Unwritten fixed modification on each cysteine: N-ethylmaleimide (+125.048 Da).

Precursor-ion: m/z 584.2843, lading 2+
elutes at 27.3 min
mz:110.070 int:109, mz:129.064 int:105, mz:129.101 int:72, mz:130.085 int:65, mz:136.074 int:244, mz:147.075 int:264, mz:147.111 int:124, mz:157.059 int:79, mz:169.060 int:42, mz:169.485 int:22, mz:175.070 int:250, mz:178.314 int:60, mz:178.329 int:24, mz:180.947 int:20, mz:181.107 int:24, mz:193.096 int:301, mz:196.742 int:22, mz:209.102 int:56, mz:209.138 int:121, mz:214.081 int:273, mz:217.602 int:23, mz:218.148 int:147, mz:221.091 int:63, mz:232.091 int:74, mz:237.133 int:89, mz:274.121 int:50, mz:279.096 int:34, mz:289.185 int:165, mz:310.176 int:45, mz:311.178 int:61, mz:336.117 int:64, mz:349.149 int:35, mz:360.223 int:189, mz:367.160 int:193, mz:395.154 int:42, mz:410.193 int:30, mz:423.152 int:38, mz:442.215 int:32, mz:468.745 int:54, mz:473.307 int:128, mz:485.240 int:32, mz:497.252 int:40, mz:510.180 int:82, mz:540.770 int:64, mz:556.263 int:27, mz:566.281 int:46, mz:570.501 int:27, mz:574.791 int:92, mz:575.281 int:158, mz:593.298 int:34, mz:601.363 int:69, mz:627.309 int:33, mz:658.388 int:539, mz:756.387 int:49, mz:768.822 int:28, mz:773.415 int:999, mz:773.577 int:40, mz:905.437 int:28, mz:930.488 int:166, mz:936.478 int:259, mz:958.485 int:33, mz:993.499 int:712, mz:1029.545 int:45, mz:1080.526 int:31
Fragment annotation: {"147.111": "y1 +K", "218.148": "y2 +A", "289.185": "y3 +A", "360.223": "y4 +A", "473.307": "y5 +L", "601.363": "y6 +Q", "658.388": "y7 +G", "773.415": "y8 +D", "936.478": "y9 +Y", "468.745": "y9^2+", "993.499": "y10 +G", "497.252": "y10^2+", "1080.526": "y11 +S", "540.770": "y11^2+", "175.070": "b2 +SS", "232.091": "b3 +G", "395.154": "b4 +Y", "510.180": "b5 +D", "129.101": "y1-H2O", "130.085": "y1-NH3", "756.387": "y8-NH3", "157.059": "b2-H2O", "214.081": "b3-H2O", "147.075": "a2", "367.160": "a4", "575.281": "prec-H2O^2+", "193.096": "internal GY-CO", "221.091": "internal GY", "279.096": "internal YD", "336.117": "internal GYD", "423.152": "internal SGYD", "136.074": "imm. Y"}
Best candidate: SSGYDGQLAAAK - 99%
Mods: none | Monoisotopic mass: 1166.5568 Da | Precursor error: -2.3 ppm | Explained intensity: 79% | Bond coverage: 11 of 11 | Order taken from the database: none

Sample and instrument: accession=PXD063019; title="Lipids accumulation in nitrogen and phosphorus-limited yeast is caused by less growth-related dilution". Species listed for the study: Yarrowia lipolytica and Rhodotorula toruloides. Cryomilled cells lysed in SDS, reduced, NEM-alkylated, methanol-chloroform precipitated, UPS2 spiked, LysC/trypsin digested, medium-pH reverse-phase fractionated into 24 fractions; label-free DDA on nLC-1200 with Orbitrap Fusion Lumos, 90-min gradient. Conditions of this sample: strain: IFO0880; material: cells; method: label-free data-dependent acquisition, Orbitrap Fusion Lumos. The protein sample was treated with trypsin for digestion. How were the ions fragmented? By HCD.